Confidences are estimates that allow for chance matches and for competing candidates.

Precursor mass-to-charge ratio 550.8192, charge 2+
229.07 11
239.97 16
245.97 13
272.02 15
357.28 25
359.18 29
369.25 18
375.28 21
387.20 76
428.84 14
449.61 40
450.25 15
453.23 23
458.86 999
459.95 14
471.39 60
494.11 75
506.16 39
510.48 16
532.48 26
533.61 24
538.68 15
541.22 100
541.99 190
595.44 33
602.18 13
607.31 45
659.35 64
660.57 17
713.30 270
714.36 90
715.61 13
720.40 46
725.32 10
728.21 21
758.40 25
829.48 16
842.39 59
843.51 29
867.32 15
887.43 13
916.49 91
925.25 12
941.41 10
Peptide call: LAPVITGTNSK
Estimated confidence: 0.99
Modified residues: none
Formula: C48H85N13O16
Mass error: +0.1 ppm
Share of listed intensity explained: 52%
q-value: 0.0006
Protein: Isoform 5 of Synaptotagmin-like protein 2 (SYTL2, Q9HCH5-7)
Location: 265-275
Neutral mass: 1099.624 Da
Residues the ladder does not order: L1-A2, P3-V4, G7-K11
Ion assignments: 506.16 y5; 607.31 y6; 720.40 y7; 916.49 y9; 458.86 y9++; 595.44 b6; 541.99 p-H2O++

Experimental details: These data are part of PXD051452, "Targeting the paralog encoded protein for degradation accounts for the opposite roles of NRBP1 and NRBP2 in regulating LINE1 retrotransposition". Sampled organism(s): Homo sapiens. Sample details: strain: MCF-7; material: cells; extract: immunoprecipitate, in-gel trypsin digest. enzyme=trypsin. Fragment tolerance: 0.5 m/z.